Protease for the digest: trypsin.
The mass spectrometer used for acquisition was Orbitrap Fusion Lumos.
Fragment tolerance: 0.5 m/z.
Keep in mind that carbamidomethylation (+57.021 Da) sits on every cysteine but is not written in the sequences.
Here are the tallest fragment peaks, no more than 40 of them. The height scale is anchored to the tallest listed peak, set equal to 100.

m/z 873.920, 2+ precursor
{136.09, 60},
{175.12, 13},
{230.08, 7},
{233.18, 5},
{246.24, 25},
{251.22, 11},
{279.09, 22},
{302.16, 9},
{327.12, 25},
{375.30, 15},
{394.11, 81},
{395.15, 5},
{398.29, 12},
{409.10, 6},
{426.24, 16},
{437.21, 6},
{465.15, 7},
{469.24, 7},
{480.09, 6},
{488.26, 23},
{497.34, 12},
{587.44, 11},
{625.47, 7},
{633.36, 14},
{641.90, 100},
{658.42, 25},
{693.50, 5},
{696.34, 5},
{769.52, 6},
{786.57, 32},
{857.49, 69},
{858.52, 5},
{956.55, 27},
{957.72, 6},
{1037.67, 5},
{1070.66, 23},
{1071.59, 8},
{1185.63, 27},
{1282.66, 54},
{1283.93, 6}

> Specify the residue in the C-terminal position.
Arginine (R).

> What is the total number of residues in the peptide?
Peptide length = 16 residues.

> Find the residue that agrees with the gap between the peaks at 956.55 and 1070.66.
It works out to 114.11, which fits asparagine (N) (residue mass 114.04).

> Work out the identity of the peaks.
175.12  y1
246.24  y2
375.30  y3
488.26  y4
587.44  y5
658.42  y6
786.57  y7
857.49  y8
956.55  y9
1070.66  y10
1185.63  y11
1282.66  y12
641.90  y12^2
279.09  b2
394.11  b3
465.15  b4
769.52  y7-NH3
251.22  a2
437.21  a4
395.15  b3 isotope
858.52  y8 isotope
957.72  y9 isotope

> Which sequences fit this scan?
YDDAPS(fo)NVAQAVIEAR
Confidence: very likely, 90%

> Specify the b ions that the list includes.
b2, b3 and b4.

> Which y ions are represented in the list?
y1, y2, y3, y4, y5, y6, y7, y8, y9, y10, y11 and y12.

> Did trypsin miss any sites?
No site was missed.

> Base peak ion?
m/z 641.90, ion y12^2, the last 12 residues (PSNVAQAVIEAR), charge 2+.